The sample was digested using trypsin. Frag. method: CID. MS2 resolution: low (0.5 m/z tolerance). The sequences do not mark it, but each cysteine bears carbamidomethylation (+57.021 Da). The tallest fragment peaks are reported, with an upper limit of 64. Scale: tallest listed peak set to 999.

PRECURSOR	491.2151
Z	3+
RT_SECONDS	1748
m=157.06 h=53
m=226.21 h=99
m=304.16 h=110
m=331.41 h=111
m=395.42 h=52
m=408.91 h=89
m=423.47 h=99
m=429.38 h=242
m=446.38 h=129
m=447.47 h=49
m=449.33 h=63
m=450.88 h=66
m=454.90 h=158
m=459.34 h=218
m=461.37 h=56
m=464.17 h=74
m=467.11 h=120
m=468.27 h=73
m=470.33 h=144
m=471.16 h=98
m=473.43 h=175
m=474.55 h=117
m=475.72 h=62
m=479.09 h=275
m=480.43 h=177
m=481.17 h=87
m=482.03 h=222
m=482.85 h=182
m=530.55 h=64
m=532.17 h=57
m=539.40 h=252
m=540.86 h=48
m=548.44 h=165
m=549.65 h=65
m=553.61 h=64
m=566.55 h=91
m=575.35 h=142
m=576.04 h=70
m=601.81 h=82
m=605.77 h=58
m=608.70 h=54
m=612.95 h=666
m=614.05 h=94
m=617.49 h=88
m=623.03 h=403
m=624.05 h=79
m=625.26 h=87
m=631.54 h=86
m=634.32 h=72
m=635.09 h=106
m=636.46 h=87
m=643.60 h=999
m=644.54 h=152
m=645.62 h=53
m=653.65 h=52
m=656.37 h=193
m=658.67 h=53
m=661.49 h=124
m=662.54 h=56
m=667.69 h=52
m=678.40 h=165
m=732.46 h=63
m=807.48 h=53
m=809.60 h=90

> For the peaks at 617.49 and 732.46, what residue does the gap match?
The interval measures 114.97 and matches aspartate (D), residue mass 115.03.

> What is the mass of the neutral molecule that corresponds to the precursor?
Taking the proton mass 1.00728 off the m/z and then multiplying by 3 gives 1470.623 Da.

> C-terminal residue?
K = lysine.

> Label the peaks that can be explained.
617.49 = y5, 732.46 = y6, 459.34 = y8++, 539.40 = y9++, 612.95 = y10++, 656.37 = y11++

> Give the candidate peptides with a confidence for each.
CSFCGKDQDQVK, almost certain, 99%

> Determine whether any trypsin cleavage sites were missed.
Missed cleavages: 1; C-terminal to K6.

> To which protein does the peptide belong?
ATP-dependent Clp protease ATP-binding subunit ClpX (clpX, A6QHK8), residues 13 to 24.

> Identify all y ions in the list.
y5, y6, y8, y9, y10 and y11.